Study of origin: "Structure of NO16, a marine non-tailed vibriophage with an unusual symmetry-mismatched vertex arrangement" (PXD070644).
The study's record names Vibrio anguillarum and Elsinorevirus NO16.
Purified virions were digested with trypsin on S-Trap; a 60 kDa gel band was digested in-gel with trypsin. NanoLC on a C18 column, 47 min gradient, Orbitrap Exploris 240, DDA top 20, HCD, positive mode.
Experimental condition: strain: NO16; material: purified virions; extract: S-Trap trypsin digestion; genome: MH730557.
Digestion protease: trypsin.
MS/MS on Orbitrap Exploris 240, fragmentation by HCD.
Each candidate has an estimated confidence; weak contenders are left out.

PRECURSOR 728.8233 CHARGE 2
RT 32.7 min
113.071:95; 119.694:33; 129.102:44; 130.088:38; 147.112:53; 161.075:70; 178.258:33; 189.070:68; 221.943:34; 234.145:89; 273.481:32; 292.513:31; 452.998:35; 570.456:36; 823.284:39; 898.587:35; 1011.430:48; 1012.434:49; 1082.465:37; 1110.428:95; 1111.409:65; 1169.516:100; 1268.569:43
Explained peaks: 147.112 [y(1)]; 234.145 [y(2)]; 1011.430 [y(9)]; 1082.465 [y(10)]; 1169.516 [y(11)]; 1268.569 [y(12)]; 189.070 [b(2)]; 1110.428 [b(11)]; 129.102 [y(1)-H2O]; 130.088 [y(1)-NH3]; 161.075 [a(2)]; 1012.434 [y(9) M+1]
Candidate: GMVSANANNNDLSK with a sodium ion in place of a proton (+21.982 Da); the site is not settled
Estimated confidence: 0.90